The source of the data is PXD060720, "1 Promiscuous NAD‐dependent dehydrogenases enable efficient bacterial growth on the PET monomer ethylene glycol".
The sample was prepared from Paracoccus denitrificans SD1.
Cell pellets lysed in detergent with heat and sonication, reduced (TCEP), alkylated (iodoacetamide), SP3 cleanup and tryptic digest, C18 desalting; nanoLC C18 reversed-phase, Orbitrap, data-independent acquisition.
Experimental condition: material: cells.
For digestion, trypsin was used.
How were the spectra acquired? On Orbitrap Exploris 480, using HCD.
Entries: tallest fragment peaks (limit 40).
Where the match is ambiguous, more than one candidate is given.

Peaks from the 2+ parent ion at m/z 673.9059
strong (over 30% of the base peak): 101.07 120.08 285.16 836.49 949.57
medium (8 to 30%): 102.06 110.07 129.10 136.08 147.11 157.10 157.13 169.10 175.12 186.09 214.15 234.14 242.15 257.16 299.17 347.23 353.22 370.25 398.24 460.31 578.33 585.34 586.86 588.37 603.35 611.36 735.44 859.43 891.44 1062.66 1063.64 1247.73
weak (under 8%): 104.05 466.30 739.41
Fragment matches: 285.16 is b3, 836.49 is y8, 949.57 is y9, 101.07 is imm(Q), 120.08 is imm(F), 1062.66 is y10, 735.44 is y7, 398.24 is b4, 186.09 is internal GQ, 299.17 is internal GQI, 588.37 is y6, 129.10 is a2, 347.23 is y3, 370.25 is a4, 147.11 is y1, 586.86 is y11-H2O^2+, 234.14 is y2, 157.10 is b2, 214.15 is internal QI-CO, 460.31 is y4, 257.16 is a3, 242.15 is internal QI, 1247.73 is y12
Peptide call: VGQIITFGALLSK (firm)
Monoisotopic mass: 1345.7969 Da
From protein: DNA polymerase III subunit alpha (Pden_1762, A1B2W5)
Location: 422-434
Organism: Paracoccus denitrificans
Measured neutral mass: 1345.797 Da